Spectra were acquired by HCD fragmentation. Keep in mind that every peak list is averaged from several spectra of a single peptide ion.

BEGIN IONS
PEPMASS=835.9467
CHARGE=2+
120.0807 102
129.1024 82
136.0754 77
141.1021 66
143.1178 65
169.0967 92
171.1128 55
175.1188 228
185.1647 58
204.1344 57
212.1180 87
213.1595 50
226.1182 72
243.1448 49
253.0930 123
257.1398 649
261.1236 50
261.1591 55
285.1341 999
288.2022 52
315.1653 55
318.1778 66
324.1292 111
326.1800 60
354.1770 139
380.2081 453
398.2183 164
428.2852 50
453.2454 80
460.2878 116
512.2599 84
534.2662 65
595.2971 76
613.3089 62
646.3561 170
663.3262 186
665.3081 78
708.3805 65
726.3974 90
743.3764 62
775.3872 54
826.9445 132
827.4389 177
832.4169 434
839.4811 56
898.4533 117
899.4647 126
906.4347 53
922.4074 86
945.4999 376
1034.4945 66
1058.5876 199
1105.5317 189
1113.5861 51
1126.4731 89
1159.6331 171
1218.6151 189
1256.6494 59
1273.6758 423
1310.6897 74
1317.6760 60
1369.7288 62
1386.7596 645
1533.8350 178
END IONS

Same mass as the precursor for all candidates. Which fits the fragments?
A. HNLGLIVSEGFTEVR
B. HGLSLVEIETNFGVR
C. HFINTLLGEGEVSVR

Pick C, HFINTLLGEGEVSVR.

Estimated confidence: confident, 99%
Matched peaks: 120.0807 (F immonium), 143.1178 (LG-CO internal), 171.1128 (LG internal), 175.1188 (y1), 257.1398 (a2), 261.1591 (FI internal), 285.1341 (b2), 380.2081 (b3-H2O), 398.2183 (b3), 460.2878 (y4), 512.2599 (b4), 595.2971 (b5-H2O), 613.3089 (b5), 646.3561 (y6), 708.3805 (b6-H2O), 726.3974 (b6), 775.3872 (y7), 826.9445 (prec-H2O++), 827.4389 (prec-NH3++), 832.4169 (y8), 839.4811 (b7), 945.4999 (y9), 1058.5876 (y10), 1159.6331 (y11), 1256.6494 (y12-NH3), 1273.6758 (y12), 1310.6897 (b12), 1369.7288 (y13-NH3), 1386.7596 (y13), 1533.8350 (y14)